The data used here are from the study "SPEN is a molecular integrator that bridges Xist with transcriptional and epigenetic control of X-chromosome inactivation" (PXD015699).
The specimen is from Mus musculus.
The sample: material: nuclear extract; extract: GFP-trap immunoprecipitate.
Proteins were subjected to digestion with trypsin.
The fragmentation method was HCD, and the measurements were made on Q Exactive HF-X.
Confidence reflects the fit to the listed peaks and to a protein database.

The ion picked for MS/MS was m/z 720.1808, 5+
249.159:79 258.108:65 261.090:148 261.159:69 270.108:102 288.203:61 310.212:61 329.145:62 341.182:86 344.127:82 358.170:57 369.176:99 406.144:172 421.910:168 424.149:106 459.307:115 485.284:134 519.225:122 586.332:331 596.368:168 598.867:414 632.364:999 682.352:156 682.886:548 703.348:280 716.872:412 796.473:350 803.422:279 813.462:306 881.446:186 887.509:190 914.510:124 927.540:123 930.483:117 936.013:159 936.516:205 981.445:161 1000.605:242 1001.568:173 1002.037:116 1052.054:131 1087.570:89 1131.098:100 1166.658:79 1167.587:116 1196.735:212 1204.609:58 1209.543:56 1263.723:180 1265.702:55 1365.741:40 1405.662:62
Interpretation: EMYLAEQVTNNLKELTQQVTPGDVVSIHGVRK
Chance of being right: 0.90
Molecular formula: C156H258N44O51S
Calculated monoisotopic mass: 3595.8668 Da
Precursor error: +0.2 ppm
Backbone bonds with an ion: 8 of 31
From protein: Bromodomain-containing protein 7 (Brd7, O88665)
Protein positions: 582-613
Protein's organism: Mus musculus
Stretches of unproven order: E1-M2, L4-V19, G22-V25, S26-I27, G29-K32
Annotation: 261.090: b_2+, 270.108: int. PGD, 329.145: int. AEQ, 358.170: int. TQQ, 369.176: int. PGDV, 406.144: b_3-H2O+, 421.910: y_12+++, 424.149: b_3+, 459.307: y_4+, 519.225: b_4-H2O+, 596.368: y_5+, 632.364: y_12++, 682.886: y_13++, 796.473: y_7+, 1166.658: y_11+, 1167.587: b_20++, 1263.723: y_12+